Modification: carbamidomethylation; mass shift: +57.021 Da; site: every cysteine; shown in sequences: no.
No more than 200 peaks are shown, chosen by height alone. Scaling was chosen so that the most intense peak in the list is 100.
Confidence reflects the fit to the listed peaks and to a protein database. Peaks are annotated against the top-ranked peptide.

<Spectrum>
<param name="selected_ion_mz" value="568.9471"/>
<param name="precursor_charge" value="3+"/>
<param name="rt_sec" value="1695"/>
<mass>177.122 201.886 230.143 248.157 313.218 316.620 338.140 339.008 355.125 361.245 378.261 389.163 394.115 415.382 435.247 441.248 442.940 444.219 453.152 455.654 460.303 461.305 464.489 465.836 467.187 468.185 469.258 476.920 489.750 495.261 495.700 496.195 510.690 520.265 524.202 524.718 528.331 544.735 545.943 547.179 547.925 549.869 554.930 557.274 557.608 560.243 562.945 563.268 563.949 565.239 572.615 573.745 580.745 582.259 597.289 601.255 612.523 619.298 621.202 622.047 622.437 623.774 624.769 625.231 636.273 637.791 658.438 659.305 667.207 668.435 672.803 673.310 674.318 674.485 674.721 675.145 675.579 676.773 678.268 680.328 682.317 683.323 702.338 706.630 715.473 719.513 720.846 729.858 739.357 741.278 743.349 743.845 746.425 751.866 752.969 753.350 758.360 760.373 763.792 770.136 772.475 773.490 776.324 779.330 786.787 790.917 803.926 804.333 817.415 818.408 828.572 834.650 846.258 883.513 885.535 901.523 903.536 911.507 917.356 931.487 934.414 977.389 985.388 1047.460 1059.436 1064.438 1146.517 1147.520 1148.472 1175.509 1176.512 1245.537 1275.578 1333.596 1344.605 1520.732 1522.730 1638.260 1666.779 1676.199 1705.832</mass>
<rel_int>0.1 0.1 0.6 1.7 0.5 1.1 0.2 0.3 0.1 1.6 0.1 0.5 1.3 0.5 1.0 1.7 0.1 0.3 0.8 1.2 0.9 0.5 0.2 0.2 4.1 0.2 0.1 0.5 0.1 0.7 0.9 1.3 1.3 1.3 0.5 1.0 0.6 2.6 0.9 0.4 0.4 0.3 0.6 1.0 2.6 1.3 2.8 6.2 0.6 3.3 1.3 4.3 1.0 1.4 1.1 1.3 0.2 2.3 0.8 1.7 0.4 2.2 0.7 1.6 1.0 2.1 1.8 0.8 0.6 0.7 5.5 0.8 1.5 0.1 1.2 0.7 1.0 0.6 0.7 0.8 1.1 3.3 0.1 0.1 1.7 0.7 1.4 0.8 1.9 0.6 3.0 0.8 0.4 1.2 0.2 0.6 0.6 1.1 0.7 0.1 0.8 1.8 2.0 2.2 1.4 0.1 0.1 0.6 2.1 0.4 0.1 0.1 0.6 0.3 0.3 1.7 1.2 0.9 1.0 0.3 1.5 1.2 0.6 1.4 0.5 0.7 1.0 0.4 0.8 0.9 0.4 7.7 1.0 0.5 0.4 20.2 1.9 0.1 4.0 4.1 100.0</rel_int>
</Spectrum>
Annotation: {"248.157": "y2 +TK", "361.245": "y3 +L", "658.438": "y6 +VVV", "715.473": "y7 +G", "1520.732": "y15", "817.415": "y16²⁺ +I", "1245.537": "b13", "1344.605": "b14 +V", "674.318": "y13-NH3²⁺", "751.866": "y15-H2O²⁺", "562.945": "precursor-H2O³⁺", "563.268": "precursor-NH3³⁺"}
Leading candidate: AIGVQPGQEGGVVVLTK plus an iron(III) ion in place of three protons (+52.911 Da), site not determined (confidence 40%); alternatively anything else (confidence 60%)
Neutral mass: 1703.819 Da

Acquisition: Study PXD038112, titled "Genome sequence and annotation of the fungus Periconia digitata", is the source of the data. Biological source: Periconia digitata. Recorded for this sample: strain: Y3 (CNCM I-4278); material: mycelium. Protease for the digest: trypsin. The instrument used was timsTOF Pro.